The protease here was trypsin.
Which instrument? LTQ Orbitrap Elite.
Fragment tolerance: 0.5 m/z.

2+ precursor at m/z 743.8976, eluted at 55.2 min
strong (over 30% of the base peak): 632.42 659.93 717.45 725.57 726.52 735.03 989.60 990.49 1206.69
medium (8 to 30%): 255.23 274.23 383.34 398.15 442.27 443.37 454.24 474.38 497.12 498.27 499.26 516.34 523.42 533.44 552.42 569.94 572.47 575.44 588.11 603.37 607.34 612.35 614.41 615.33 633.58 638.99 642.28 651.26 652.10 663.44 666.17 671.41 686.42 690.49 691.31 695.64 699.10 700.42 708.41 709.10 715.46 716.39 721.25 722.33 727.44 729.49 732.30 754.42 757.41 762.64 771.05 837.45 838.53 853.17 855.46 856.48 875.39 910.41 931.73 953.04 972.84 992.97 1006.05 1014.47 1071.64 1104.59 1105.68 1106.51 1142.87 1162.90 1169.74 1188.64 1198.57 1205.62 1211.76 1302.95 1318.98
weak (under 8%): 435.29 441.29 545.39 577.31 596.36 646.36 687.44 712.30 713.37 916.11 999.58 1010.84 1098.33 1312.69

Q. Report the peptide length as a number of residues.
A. The peptide is 14 residues long.

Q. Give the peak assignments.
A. 274.23: y2 | 474.38: y4 | 575.44: y5 | 632.42: y6 | 875.39: y8 | 989.60: y9 | 1104.59: y10 | 1205.62: y11 | 603.37: y11^2 | 659.93: y12^2 | 383.34: b4 | 498.27: b5 | 612.35: b6 | 855.46: b8 | 1312.69: b13 | 614.41: y6-18 | 615.33: y6-17 | 1188.64: y11-17 | 722.33: b7-18 | 837.45: b8-18 | 735.03: precursor-18^2 | 633.58: y6 isotope | 838.53: b8-18 isotope | 1105.68: y10 isotope

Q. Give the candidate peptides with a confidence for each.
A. PAITDNKDGTVTVR
How sure: confident

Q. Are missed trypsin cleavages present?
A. Missed cleavages: 1; C-terminal to K7.

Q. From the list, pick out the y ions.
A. y2, y4, y5, y6, y8, y9, y10, y11 and y12.